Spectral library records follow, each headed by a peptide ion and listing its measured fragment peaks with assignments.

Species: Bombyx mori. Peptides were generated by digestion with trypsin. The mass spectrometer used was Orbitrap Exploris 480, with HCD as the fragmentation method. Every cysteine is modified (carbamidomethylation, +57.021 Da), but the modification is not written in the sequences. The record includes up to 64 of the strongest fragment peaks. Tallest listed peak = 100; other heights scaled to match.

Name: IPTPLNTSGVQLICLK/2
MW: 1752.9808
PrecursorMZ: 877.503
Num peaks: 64
159.093 21
164.083 23
171.114 33 int PT-CO
175.120 52
181.098 15 int PT-H2O
183.151 98 a2
199.109 55 int PT
211.146 100 b2
246.129 15 int IC-CO
260.199 30 y2
268.168 16
274.124 14 int IC
291.169 18
294.183 20 b3-H2O
312.194 49 b3
322.189 21
325.190 33 int PLN
361.073 40
397.149 38
402.207 13
409.221 51
419.231 14
420.231 99 y3
425.145 53
426.237 17 int TPLN
436.198 26
496.140 13
524.137 19
532.316 19
533.316 41 y4
556.185 44
627.223 34
646.403 22 y5
713.391 17
718.395 19
721.911 67 y13²⁺
772.443 17 y14²⁺
774.461 30 y6
797.422 13
820.963 16 y15²⁺
824.396 22
831.484 17
860.409 30
881.477 20 b9
910.510 17
923.472 13
930.562 37
980.493 78
1017.586 55 y9
1023.598 13
1108.607 41 b11
1118.635 46 y10
1122.606 15
1127.557 64
1131.575 14
1193.650 14
1198.595 96
1215.662 16
1221.693 24 b12
1232.677 77 y11
1329.637 47
1345.776 24
1442.817 85 y13
1543.861 30 y14
Certainty: 0.99

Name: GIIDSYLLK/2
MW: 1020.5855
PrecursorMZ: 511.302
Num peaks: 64
110.072 3
114.092 3
120.082 12
129.103 10 y1-H2O
130.087 6 y1-NH3
131.119 1
136.077 14 Y immonium
143.119 100 a2
144.082 3
147.114 15 y1
157.135 10
159.093 2
171.114 17 b2
175.120 4
183.150 1
185.129 5
199.182 12 int II-CO
201.124 3 int ID-CO
211.182 2
219.150 3
223.109 2 int SY-CO
227.176 3 int II
228.288 2
229.119 6 int ID
239.178 1
242.188 2 y2-H2O
247.145 2
251.104 4 int SY
260.198 16 y2
277.157 2 int YL
298.142 2 int IDS-H2O
316.153 4 int IDS
334.141 1
338.138 2
346.178 1 int SYL-H2O
348.121 11 int DSY-H2O
364.190 7 int SYL
366.132 13 int DSY
373.283 7 y3
389.221 3
433.212 3
451.222 6
461.208 5
477.274 1 int SYLL
479.217 16 int IDSY
534.239 2
536.342 2 y4
547.281 2
564.307 4
574.292 2
592.303 6
611.344 3
623.381 13 y5
639.349 3
647.360 4
706.388 2
720.391 2 y6-H2O
724.429 3
738.407 24 y6
752.441 1
793.431 2
794.429 4
837.517 3
851.493 22 y7
Certainty: 0.99

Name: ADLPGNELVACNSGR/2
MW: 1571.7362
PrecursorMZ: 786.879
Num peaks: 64
158.093 15 y1-NH3
175.120 70 y1
185.093 18
185.166 21
200.141 100
201.124 22
203.105 23
212.105 23
213.088 23
228.136 71
230.115 20
231.099 31
232.141 28 y2
248.127 18
249.159 17
259.146 19
269.127 23 int PGN
277.157 66
287.141 23
299.136 15
325.191 23
333.196 29
341.145 16
344.160 17
356.158 14
357.178 72 int NEL
358.176 23
362.173 35
397.212 25 b4
398.166 21
408.223 14
414.196 17
433.213 18 y4
455.217 28
488.214 15
495.265 17
510.296 19
511.254 15 int PGNEL
560.237 14
561.227 15
572.306 16
593.248 20 y5
637.305 36 y12²⁺
646.314 23
664.287 74 y6
673.332 18
674.315 28
759.403 57
763.359 58 y7
768.340 43
769.381 44
778.905 14
876.444 40 y8
877.435 14
905.428 15
906.461 71
913.503 15
923.444 16
1001.429 14
1005.489 24 y9
1176.547 25 y11
1177.532 15
1250.570 16
1273.602 46 y12
Certainty: 0.99

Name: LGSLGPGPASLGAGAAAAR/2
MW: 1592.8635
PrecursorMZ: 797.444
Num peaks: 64
155.083 13 int GP
157.135 15
169.098 6 int PA
171.114 14 b2
173.130 7 int SL-CO
175.120 16 y1
185.130 11
185.165 6
187.145 9
201.124 5 int SL
212.105 6 int GPG
213.126 5
213.162 5
215.141 4
240.136 22 b3-H2O
246.157 6 y2
252.134 4 int PGP
258.147 37 b3
268.167 9 int LGP
286.179 6
295.181 5
297.158 9
315.169 14 int GSLG
317.112 7
317.192 5 y3
323.174 13 int PGPA
325.229 8
343.238 11
353.217 6
380.194 8
382.253 5
383.233 7
388.233 7 y4
400.258 9
447.259 6
449.215 4
497.778 4 y12-H2O²⁺
505.285 5
506.784 27 y12²⁺
516.293 22 y6
535.298 7 y13²⁺
562.303 4
564.320 14 b7-H2O
580.315 5
582.316 5
583.822 83 y14²⁺
587.331 15 y7
594.816 8
603.330 11 y15-H2O²⁺
612.333 40 y15²⁺
620.309 6
644.352 81 y8
668.876 4 y16²⁺
757.438 40 y9
788.441 10 prec-H2O²⁺
844.469 55 y10
898.483 9 y11-NH3
915.509 16 y11
997.451 9
1012.561 76 y12
1069.583 43 y13
1163.600 5
1166.637 100 y14
1223.658 72 y15
Certainty: 0.99

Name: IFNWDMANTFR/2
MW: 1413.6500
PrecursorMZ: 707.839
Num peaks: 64
147.114 56
158.094 18 y1-NH3
159.093 76 W immonium
169.098 25
173.129 14
175.120 98 y1
183.151 29
185.166 45
187.146 38
197.129 14
201.125 19
211.146 25
213.161 24
215.140 21
233.166 99 a2
245.131 16
248.163 18
249.163 18
251.152 48
258.101 22
260.198 14
261.125 23
261.162 51 b2
262.121 30
268.092 14
273.137 34
275.127 54
285.136 15
292.132 17
301.130 17
310.215 17
375.205 25 b3
398.222 35
399.226 39
441.182 27
452.227 30
459.191 21
537.284 16 y4
551.299 39
561.366 20
572.278 22
608.319 38 y5
609.339 16
680.449 14
697.351 22
698.364 40
704.849 14
705.352 16
739.361 85 y6
747.383 16
812.384 18
845.440 34
846.441 36
854.391 100 y7
886.572 18
928.474 15
929.486 17
1015.591 17
1040.467 59 y8
1046.486 19
1137.510 17
1143.549 18
1154.513 79 y9
1301.583 18 y10
Certainty: 0.99